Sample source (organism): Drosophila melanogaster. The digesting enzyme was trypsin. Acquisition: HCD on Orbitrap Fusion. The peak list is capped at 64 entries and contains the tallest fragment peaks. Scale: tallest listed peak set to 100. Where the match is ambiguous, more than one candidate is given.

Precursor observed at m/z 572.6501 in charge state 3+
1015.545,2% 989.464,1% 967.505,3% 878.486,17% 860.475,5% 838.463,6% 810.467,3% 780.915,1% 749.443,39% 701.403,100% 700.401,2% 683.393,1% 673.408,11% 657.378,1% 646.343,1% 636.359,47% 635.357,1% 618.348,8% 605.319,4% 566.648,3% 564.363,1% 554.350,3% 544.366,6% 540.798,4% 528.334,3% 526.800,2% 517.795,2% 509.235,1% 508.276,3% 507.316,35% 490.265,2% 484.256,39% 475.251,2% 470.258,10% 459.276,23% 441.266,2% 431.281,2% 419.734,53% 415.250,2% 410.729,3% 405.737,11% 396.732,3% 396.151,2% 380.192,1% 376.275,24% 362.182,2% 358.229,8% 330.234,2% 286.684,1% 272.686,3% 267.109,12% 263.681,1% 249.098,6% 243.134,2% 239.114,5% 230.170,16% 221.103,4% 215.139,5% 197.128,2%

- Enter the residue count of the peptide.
  The peptide is 10 residues long.

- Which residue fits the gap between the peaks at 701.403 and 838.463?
  The gap comes to 137.060. The residue that fits is histidine (H), residue mass 137.059.

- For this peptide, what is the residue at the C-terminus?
  K, lysine.

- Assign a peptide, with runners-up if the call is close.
    [TMT6plex]-QTIEHEIEMK[TMT6plex] (high, 99%)

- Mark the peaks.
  [(376.28, "y1"), (507.32, "y2"), (636.36, "y3"), (749.44, "y4"), (878.49, "y5"), (1015.55, "y6"), (508.28, "y6²⁺"), (358.23, "b1"), (459.28, "b2"), (701.40, "b4"), (838.46, "b5"), (419.73, "b5²⁺"), (967.51, "b6"), (484.26, "b6²⁺"), (540.80, "b7²⁺"), (605.32, "b8²⁺"), (618.35, "y3-H2O"), (860.48, "y5-H2O"), (441.27, "b2-H2O"), (554.35, "b3-H2O"), (683.39, "b4-H2O"), (410.73, "b5-H2O²⁺"), (475.25, "b6-H2O²⁺"), (330.23, "a1"), (431.28, "a2"), (544.37, "a3"), (673.41, "a4"), (810.47, "a5"), (566.65, "p-H2O³⁺"), (197.13, "int TI-H2O"), (215.14, "int TI"), (239.11, "int EH-CO"), (243.13, "int IE"), (249.10, "int EH-H2O"), (267.11, "int EH"), (362.18, "int IEH-H2O"), (380.19, "int IEH"), (396.15, "int EHE"), (509.24, "int IEHE"), (230.17, "intact tag")]

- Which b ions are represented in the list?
  b1, b2, b4, b5, b6, b7 and b8.

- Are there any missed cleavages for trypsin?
  None.

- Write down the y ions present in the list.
  y1, y2, y3, y4, y5 and y6.

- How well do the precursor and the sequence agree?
  A theoretical m/z of 572.6516 puts the error at -2.6 ppm.